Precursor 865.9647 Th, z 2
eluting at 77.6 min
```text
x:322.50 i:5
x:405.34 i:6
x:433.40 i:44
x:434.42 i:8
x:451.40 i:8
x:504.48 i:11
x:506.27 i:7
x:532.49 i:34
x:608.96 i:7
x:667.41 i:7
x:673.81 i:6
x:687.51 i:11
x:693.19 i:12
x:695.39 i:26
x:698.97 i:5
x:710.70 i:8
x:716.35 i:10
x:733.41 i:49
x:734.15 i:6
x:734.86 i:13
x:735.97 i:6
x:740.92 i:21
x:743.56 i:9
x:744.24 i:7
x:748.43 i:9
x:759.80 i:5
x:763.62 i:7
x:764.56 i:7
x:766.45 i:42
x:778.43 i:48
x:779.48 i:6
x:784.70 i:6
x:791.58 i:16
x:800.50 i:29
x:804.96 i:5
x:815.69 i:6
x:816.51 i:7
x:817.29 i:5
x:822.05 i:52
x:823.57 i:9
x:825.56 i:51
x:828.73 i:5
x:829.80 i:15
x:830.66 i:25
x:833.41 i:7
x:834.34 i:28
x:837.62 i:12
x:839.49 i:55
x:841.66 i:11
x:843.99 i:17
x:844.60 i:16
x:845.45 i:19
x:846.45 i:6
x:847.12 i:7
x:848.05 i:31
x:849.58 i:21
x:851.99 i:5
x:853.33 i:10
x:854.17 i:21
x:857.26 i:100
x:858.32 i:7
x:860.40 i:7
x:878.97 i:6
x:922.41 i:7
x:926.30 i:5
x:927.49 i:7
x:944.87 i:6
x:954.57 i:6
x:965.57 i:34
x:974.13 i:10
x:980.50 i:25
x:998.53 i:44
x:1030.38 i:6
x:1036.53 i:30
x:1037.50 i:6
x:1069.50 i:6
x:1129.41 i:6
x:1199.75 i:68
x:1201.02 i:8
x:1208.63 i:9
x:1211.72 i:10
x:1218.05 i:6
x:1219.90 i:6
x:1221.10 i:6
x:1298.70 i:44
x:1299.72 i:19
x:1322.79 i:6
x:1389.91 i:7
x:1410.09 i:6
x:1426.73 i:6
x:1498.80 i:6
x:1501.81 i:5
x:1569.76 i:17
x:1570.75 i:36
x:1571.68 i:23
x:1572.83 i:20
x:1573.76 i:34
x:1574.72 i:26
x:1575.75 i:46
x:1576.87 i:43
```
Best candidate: (+304.21)-QVYATMPINSFR (secure, 99%)
PTMs: a TMTpro tag on the N-terminus; Calculated mass: 1729.9146 Da; Error: +0.1 ppm; Intensity explained: 42%; Bond coverage: 7 of 11; Protein: Zinc finger protein 148 (ZNF148, Q9UQR1); Position in protein: 649-660; Protein's organism: Homo sapiens; Precursor neutral mass: 1729.915 Da
Fragment assignments:
a1: 405.34
b1: 433.40
b1 iso1: 434.42
a2: 504.48
y4-NH3: 506.27
b2: 532.49
a3: 667.41
b3: 695.39
y6-NH3: 716.35
y6: 733.41
b4-H2O: 748.43
b4: 766.45
a5: 839.49
b5-H2O: 849.58
parent-H2O++: 857.26
y8: 965.57
b6-H2O: 980.50
b6: 998.53
y9: 1036.53
y9 iso1: 1037.50
y10: 1199.75
b8: 1208.63
y11: 1298.70
y11 iso1: 1299.72
b9: 1322.79

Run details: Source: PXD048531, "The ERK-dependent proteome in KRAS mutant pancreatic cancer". Species of origin: Homo sapiens. Recorded for this sample: material: cultured cells; health: pancreatic ductal adenocarcinoma (KRAS mutant); extract: total peptides (global proteome); multiplexed conditions: SCH772984 1 uM vs vehicle (DMSO), 1 h and 24 h; fraction: 15. Digestion was done with trypsin. How were the spectra acquired? On Orbitrap Fusion Lumos, using CID. The fragment scans are low resolution (about ±0.5 m/z).